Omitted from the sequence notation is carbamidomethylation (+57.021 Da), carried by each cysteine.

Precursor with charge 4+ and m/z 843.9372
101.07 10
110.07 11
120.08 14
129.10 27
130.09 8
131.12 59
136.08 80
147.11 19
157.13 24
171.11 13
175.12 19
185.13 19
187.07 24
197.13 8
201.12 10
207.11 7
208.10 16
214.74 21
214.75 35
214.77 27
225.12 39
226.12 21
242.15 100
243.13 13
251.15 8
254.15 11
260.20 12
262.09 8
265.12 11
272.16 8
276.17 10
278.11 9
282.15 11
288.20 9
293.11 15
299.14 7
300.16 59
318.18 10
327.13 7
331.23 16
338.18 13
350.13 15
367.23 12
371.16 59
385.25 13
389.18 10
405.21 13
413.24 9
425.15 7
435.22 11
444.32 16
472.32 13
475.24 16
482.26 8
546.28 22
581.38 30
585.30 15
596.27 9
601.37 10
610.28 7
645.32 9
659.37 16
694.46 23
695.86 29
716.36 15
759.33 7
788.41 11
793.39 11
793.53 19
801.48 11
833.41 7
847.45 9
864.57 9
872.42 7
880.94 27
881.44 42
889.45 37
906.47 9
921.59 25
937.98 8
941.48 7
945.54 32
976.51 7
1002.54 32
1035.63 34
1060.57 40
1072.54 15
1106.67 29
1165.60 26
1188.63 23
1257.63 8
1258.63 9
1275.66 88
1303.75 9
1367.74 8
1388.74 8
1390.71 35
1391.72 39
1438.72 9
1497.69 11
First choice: LQYEGIFIKDSNSLAYYNM[Oxidation]ANGAVIHLALK
Confidence in the match: near certain, 99%
Modifications: oxidation on M19
Formula: C154H238N38O45S
Calculated monoisotopic mass: 3371.7224 Da
Mass error: -0.8 ppm
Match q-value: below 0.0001
Observed mass: 3371.720 Da
Explained peaks:
y(1): 147.11
y(2): 260.20
y(3): 331.23
y(4): 444.32
y(5): 581.38
y(6): 694.46
y(7): 793.53
y(8): 864.57
y(9): 921.59
y(10): 1035.63
y(11): 1106.67
y(13): 1367.74
b(2): 242.15
b(3): 405.21
y(1)-H2O: 129.10
y(1)-NH3: 130.09
y(13)-CH4SO: 1303.75
b(2)-NH3: 225.12
b(7)-H2O: 833.41
b(12)-H2O: 1390.71
b(12)-H2O^2+: 695.86
int(SLA-H2O): 254.15
int(SLA): 272.16
int(EGI-H2O): 282.15
int(EGI): 300.16
int(GIF): 318.18
int(YEG): 350.13
int(YNM[Oxidation]): 425.15
int(SLAY): 435.22
Imm-Q: 101.07
Imm-H: 110.07
Imm-F: 120.08
Imm-Y: 136.08
b(12)-H2O isotope: 1391.72
Probably co-isolated: LAQDDLHIM[Oxidation]DSLELPTGDPQYLTELAHYR/4 at m/z 843.41, with y(1) 175.12, b(2) 185.13, y(2) 338.18, y(3) 475.24, y(4) 546.28, y(5) 659.37, y(6) 788.41, b(7) 793.39, y(7) 889.45, b(8) 906.47, y(8) 1002.54, y(9) 1165.60, b(13) 1497.69

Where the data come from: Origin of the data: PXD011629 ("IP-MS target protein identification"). Experimental condition: material: SDS-PAGE gel band of immunoprecipitate; treatment: immunoprecipitation with monoclonal antibody; extract: antibody pull-down, in-gel digest. The protease here was trypsin. Frag. method: HCD.